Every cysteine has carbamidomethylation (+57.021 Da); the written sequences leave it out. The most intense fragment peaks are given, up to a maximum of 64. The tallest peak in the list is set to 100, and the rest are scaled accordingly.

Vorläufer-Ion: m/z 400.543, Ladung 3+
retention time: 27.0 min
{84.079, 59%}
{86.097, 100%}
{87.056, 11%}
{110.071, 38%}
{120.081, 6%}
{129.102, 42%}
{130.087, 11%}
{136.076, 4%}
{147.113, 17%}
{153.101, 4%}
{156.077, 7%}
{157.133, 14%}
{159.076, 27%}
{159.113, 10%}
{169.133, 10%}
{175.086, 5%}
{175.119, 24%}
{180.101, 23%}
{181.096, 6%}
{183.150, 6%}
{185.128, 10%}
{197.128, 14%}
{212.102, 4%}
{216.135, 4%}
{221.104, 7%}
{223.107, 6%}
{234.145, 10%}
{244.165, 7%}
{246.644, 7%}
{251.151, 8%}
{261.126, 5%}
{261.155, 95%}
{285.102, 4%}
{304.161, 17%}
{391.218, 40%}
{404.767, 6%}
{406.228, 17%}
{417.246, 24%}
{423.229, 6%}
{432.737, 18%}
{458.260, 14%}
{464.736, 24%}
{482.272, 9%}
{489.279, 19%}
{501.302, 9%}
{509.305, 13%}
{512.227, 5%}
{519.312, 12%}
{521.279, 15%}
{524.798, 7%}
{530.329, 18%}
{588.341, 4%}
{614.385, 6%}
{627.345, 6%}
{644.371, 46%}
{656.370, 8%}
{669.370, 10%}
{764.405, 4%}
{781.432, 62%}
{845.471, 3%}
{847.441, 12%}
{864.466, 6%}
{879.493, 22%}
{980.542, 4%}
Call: SALM[Oxidation]HNLIER
P(correct): 0.90
Calculated monoisotopic mass: 1198.6128 Da
Intensity explained: 51%
Bonds covered: 8 of 9
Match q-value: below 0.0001
From protein: Uncharacterized protein (SMACR_07351, A0A8S8ZNR5)
Matched peaks:
y1	175.119
y2	304.161
y3	417.246
y4	530.329
y5	644.371
y6	781.432
y6²⁺	391.218
y7²⁺	464.736
y8²⁺	521.279
b2	159.076
y5-NH3	627.345
y6-NH3	764.405
y7-CH4SO	864.466
y7-CH4SO²⁺	432.737
y8-CH4SO²⁺	489.279
a3	244.165
int. AL-CO	157.133
int. AL	185.128
int. LM[Oxidation]	261.126
int. M[Oxidation]H	285.102
int. LM[Oxidation]HN	512.227
immonium L/I	86.097
immonium N	87.056
immonium H	110.071

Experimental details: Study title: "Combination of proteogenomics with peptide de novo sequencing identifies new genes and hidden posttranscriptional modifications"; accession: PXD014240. Sample species: Sordaria macrospora. Experimental condition: strain: R19027 (wild type); genotype: wild type; genome: PRJNA391581; material: mycelium; time: 7 days; medium: BMM liquid medium; method: trypsin digestion, pH 8. Cleavage enzyme: trypsin.